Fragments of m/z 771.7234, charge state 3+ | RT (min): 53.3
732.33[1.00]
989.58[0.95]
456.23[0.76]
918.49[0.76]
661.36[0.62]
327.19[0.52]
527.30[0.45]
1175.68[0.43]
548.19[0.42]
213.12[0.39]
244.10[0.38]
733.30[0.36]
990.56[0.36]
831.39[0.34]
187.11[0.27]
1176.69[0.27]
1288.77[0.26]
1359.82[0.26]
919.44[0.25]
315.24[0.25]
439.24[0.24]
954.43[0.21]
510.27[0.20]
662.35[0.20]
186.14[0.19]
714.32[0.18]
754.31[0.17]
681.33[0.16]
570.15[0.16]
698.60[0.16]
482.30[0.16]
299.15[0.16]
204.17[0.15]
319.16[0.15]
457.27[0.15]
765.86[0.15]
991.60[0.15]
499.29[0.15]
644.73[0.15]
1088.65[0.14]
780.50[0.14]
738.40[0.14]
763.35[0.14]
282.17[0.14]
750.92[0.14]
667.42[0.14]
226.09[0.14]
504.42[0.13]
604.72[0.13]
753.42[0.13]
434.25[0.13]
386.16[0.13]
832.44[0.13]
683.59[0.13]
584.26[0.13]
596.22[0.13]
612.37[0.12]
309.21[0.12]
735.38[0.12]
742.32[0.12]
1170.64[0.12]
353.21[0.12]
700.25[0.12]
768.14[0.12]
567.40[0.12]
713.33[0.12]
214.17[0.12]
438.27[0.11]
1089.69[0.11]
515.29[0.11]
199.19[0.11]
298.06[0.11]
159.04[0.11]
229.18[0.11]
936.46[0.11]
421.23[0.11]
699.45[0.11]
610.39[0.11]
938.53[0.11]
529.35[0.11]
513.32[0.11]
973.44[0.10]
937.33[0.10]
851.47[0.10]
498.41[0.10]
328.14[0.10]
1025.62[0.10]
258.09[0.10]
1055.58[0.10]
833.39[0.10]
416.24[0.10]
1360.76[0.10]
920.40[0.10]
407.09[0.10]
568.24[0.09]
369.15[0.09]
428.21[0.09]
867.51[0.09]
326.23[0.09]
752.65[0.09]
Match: (+27.99)-LANEAGEQIALSVASVALNDDGK (more likely than not)
Observed mass: 2312.148 Da
Peaks accounted for:
m/z 186.14: y2-18
m/z 187.11: y2-17
m/z 204.17: y2
m/z 213.12: b2
m/z 299.15: a3
m/z 309.21: b3-18
m/z 319.16: y3
m/z 327.19: b3
m/z 416.24: y4-18 or y8(2+)
m/z 434.25: y4
m/z 438.27: b4-18
m/z 439.24: b4-17
m/z 456.23: b4
m/z 457.27: b4 iso1
m/z 510.27: b5-17
m/z 527.30: b5
m/z 548.19: y5
m/z 570.15: b11(2+)
m/z 584.26: b6
m/z 661.36: y6
m/z 662.35: y6 iso1
m/z 698.60: b14(2+)
m/z 713.33: b7
m/z 732.33: y7
m/z 733.30: y7 iso1
m/z 765.86: precursor-18(3+)
m/z 831.39: y8
m/z 832.44: y8 iso1
m/z 918.49: y9
m/z 919.44: y9 iso1
m/z 936.46: b9-18
m/z 954.43: b9
m/z 989.58: y10
m/z 990.56: y10 iso1
m/z 1025.62: b10
m/z 1055.58: b21(2+)
m/z 1088.65: y11
m/z 1089.69: y11 iso1
m/z 1175.68: y12
m/z 1176.69: y12 iso1
m/z 1288.77: y13
m/z 1359.82: y14
m/z 1360.76: y14 iso1

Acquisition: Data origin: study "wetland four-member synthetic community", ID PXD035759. The protein sample was treated with trypsin for digestion. Fragmentation by HCD; spectra measured on LTQ Orbitrap Elite. MS2 resolution: low (0.5 m/z tolerance).